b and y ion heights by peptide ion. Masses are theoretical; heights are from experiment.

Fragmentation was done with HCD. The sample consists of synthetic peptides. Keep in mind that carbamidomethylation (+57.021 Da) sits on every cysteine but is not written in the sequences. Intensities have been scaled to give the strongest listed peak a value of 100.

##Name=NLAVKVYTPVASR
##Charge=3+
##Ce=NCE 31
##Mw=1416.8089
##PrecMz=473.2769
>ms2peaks
(175.119 : 5) "y1"
(262.151 : 3) "y2"
(265.158 : 44) "y5^2"
(315.682 : 4) "y6^2"
(333.188 : 28) "y3"
(432.257 : 21) "y4"
(445.261 : 2) "b8^2"
(526.335 : 3) "b5"
(529.309 : 100) "y5"
(625.403 : 6) "b6"
(630.357 : 13) "y6"
(788.466 : 5) "b7"
(793.420 : 11) "y7"
(889.514 : 2) "b8"
(892.489 : 7) "y8"

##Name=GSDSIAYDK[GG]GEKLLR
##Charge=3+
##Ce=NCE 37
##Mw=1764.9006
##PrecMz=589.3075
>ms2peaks
(145.061 : 25) "b2"
(175.119 : 35) "y1"
(260.088 : 9) "b3"
(288.203 : 19) "y2"
(347.120 : 25) "b4"
(358.227 : 2) "y6^2"
(401.287 : 25) "y3"
(460.204 : 2) "b5"
(479.296 : 61) "y7^2"
(529.382 : 32) "y4"
(536.809 : 52) "y8^2"
(618.341 : 69) "y9^2"
(653.859 : 100) "y10^2"
(658.425 : 14) "y5"
(710.401 : 12) "y11^2"
(715.446 : 93) "y6"
(753.917 : 8) "y12^2"
(811.431 : 4) "y13^2"
(957.584 : 28) "y7"
(1072.611 : 36) "y8"
(1235.674 : 15) "y9"
(1306.711 : 14) "y10"

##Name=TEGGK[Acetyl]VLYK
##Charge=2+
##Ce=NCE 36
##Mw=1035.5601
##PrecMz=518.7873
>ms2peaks
(147.113 : 47) "y1"
(231.098 : 45) "b2"
(310.176 : 52) "y2"
(423.260 : 40) "y3"
(522.329 : 22) "y4"
(692.434 : 4) "y5"
(749.456 : 11) "y6"
(806.477 : 100) "y7"
(935.520 : 10) "y8"

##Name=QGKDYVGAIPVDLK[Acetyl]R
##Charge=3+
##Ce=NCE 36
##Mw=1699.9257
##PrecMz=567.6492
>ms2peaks
(175.119 : 8) "y1"
(345.224 : 2) "y2"
(385.232 : 22) "y6^2"
(410.203 : 1) "b8^2"
(429.209 : 1) "b4"
(458.309 : 18) "y3"
(573.336 : 35) "y4"
(592.273 : 2) "b5"
(672.404 : 20) "y5"
(691.341 : 3) "b6"
(748.362 : 3) "b7"
(769.457 : 100) "y6"
(819.400 : 14) "b8"
(882.541 : 2) "y7"
(932.484 : 1) "b9"

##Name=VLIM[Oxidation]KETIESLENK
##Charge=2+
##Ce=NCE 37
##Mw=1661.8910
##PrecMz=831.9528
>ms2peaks
(147.113 : 34) "y1"
(213.160 : 100) "b2"
(261.156 : 92) "y2"
(326.244 : 30) "b3"
(390.198 : 18) "y3"
(473.279 : 8) "b4"
(503.282 : 10) "y4"
(590.314 : 40) "y5"
(719.357 : 34) "y6"
(933.489 : 34) "y8"
(1062.531 : 30) "y9"
(1190.626 : 21) "y10"

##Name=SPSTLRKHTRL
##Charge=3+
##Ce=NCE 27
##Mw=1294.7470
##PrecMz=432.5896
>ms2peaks
(185.092 : 10) "b2"
(263.658 : 2) "y4^2"
(405.756 : 2) "y6^2"
(462.299 : 5) "y7^2"
(512.822 : 17) "y8^2"
(526.310 : 1) "y4"
(556.338 : 100) "y9^2"
(604.865 : 19) "y10^2"
(654.405 : 1) "y5"

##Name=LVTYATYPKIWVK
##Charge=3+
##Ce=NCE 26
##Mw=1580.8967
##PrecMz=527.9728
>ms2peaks
(147.113 : 4) "y1"
(213.160 : 20) "b2"
(246.181 : 2) "y2"
(314.207 : 2) "b3"
(385.750 : 1) "y6^2"
(432.261 : 1) "y3"
(517.805 : 2) "y8^2"
(553.324 : 12) "y9^2"
(634.856 : 12) "y10^2"
(685.379 : 100) "y11^2"
(734.914 : 13) "y12^2"
(770.492 : 7) "y6"
(933.556 : 3) "y7"
(1034.603 : 2) "y8"
(1105.641 : 4) "y9"

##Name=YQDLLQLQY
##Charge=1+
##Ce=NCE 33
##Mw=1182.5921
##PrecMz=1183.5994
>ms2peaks
(292.129 : 45) "b2"
(310.140 : 12) "y2"
(407.156 : 100) "b3"
(423.224 : 5) "y3"
(520.240 : 49) "b4"
(551.282 : 4) "y4"
(633.324 : 27) "b5"
(664.366 : 2) "y5"
(761.383 : 18) "b6"
(874.467 : 9) "b7"
(1002.525 : 1) "b8"